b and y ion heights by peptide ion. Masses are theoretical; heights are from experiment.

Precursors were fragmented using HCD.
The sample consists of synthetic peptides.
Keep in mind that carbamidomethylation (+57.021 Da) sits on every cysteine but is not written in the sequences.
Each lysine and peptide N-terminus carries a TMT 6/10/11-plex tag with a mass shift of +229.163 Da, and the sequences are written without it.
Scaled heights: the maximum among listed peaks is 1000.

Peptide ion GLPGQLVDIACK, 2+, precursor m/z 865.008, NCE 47
287.192 <1000> "b1"
376.276 <140> "y1"
400.276 <390> "b2"
497.328 <10> "b3"
536.306 <100> "y2"
554.350 <50> "b4"
607.344 <80> "y3"
682.409 <100> "b5"
720.428 <50> "y4"
795.493 <30> "b6"
835.455 <30> "y5"
934.523 <10> "y6"
1009.588 <30> "b8"

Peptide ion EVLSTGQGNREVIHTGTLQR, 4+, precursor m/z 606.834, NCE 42
175.119 <906> "y1"
303.178 <125> "y2"
359.213 <719> "b1"
406.722 <31> "y7 2+"
416.262 <125> "y3"
458.281 <1000> "b2"
517.309 <156> "y4"
571.365 <500> "b3"
574.331 <750> "y5"
636.349 <156> "b10 2+"
658.397 <312> "b4"
670.359 <31> "b17 3+"
675.378 <812> "y6"
700.870 <656> "b11 2+"
750.404 <594> "b12 2+"
759.445 <94> "b5"
806.946 <188> "b13 2+"
812.437 <250> "y7"
833.443 <62> "y15 2+"
875.476 <94> "b14 2+"
925.521 <62> "y8"
927.482 <62> "y17 2+"
944.525 <62> "b7"

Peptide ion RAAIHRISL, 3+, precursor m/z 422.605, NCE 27
110.071 <174> "H immonium"
132.102 <369> "y1"
193.639 <435> "b1 2+"
219.134 <608> "y2"
229.158 <283> "b2 2+"
264.676 <304> "b3 2+"
313.193 <435> "y5 2+"
321.218 <217> "b4 2+"
389.748 <500> "b5 2+"
467.798 <196> "b6 2+"
488.319 <239> "y4"
625.378 <1000> "y5"
738.462 <217> "y6"
809.499 <174> "y7"
880.536 <130> "y8"

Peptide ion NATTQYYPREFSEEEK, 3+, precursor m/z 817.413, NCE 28
344.213 <862> "b1"
376.276 <965> "y1"
415.250 <586> "b2"
505.318 <724> "y2"
516.298 <345> "b3"
617.346 <276> "b4"
634.361 <759> "y3"
662.846 <517> "b9 2+"
690.354 <552> "y9 2+"
727.367 <448> "b10 2+"
745.404 <1000> "b5"
763.404 <379> "y4"
771.885 <483> "y10 2+"
800.901 <310> "b11 2+"
844.418 <207> "b12 2+"
850.436 <483> "y5"
853.417 <310> "y11 2+"
908.468 <793> "b6"
908.939 <1000> "b13 2+"
917.446 <241> "y12 2+"
967.970 <483> "y13 2+"
973.460 <517> "b14 2+"
997.504 <345> "y6"
1018.494 <621> "y14 2+"
1037.981 <483> "b15 2+"
1054.013 <621> "y15 2+"
1071.531 <862> "b7"
1126.547 <483> "y7"